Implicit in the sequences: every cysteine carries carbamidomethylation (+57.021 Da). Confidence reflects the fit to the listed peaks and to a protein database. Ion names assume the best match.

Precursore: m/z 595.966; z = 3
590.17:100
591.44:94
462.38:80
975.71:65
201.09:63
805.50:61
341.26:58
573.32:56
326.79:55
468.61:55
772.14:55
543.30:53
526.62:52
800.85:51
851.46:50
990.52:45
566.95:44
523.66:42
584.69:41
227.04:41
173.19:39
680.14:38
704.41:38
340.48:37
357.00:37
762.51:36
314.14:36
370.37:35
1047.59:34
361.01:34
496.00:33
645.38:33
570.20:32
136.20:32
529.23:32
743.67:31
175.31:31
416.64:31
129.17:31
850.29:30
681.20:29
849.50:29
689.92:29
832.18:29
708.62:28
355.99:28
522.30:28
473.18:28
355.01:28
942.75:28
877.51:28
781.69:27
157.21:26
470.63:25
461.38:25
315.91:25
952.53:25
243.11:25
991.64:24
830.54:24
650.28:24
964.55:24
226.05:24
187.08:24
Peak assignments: {"y1 +R": 175.31, "y4 +TVS": 462.38, "y5 +E": 591.44, "y6 +I": 704.41, "y7 +T": 805.50, "y9 +GL": 975.71, "y14++": 772.14, "y1-H2O": 157.21, "b5-H2O": 543.30, "b9-NH3": 964.55, "prec-H2O+++": 590.17}
Rank 1: QDMADHLGLTIETVSR
ID confidence: 0.99
Modifications: none | Intensity explained: 25% | Residues whose order the peaks leave open: Q1-D2, M3-L7, G8-L9, T13-S15

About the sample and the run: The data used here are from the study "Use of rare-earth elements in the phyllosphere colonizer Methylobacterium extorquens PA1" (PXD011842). Sample from Methylorubrum extorquens PA1. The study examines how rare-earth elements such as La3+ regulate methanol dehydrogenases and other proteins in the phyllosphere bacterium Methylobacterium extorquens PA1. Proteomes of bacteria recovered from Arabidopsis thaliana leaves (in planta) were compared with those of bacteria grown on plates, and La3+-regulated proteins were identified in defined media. Conditions of this sample: strain: PA1; material: bacterial cells. Proteolytic enzyme: trypsin. MS/MS on Orbitrap Fusion, fragmentation by HCD. Expect fragment mass errors of up to 0.5 m/z.